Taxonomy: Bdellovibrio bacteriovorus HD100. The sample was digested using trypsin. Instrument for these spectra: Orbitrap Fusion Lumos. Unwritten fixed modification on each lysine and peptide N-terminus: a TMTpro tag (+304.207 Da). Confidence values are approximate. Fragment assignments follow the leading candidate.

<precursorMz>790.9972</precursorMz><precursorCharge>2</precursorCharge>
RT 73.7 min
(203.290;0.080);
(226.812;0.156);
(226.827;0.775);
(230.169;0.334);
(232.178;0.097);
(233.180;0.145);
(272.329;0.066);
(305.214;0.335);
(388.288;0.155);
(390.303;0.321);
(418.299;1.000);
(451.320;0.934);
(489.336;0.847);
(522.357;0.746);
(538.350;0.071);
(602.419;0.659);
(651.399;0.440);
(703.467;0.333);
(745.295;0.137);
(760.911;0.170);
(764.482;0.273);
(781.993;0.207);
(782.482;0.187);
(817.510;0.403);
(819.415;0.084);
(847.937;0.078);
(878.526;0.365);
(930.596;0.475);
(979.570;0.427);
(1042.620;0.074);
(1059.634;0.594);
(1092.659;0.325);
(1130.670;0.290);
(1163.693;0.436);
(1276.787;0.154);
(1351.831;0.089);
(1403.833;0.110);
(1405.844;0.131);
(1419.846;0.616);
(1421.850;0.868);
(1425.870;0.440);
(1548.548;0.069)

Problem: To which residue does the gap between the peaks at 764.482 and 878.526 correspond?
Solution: Difference 114.044, in line with asparagine (N) (residue mass 114.043).

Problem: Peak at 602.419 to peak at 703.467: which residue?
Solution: Taking the difference yields 101.048, in agreement with threonine (T), residue mass 101.048.

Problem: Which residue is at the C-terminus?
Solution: Lysine, K.

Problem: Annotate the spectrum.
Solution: b(1) at 418.299 | y(1) at 451.320 | b(2) at 489.336 | y(2) at 522.357 | b(3) at 602.419 | b(7) at 1059.634 | b(6) at 930.596 | y(3) at 651.399 | y(8) at 1163.693 | y(6) at 979.570 | b(5) at 817.510 | y(5) at 878.526 | cleaved tag at 305.214 | b(4) at 703.467 | y(7) at 1092.659 | a(1) at 390.303 | b(8) at 1130.670 | y(4) at 764.482 | precursor-H2O++ at 781.993 | precursor-NH3++ at 782.482

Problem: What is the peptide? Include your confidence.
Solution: LALTNLEAK 99%

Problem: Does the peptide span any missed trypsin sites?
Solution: Zero.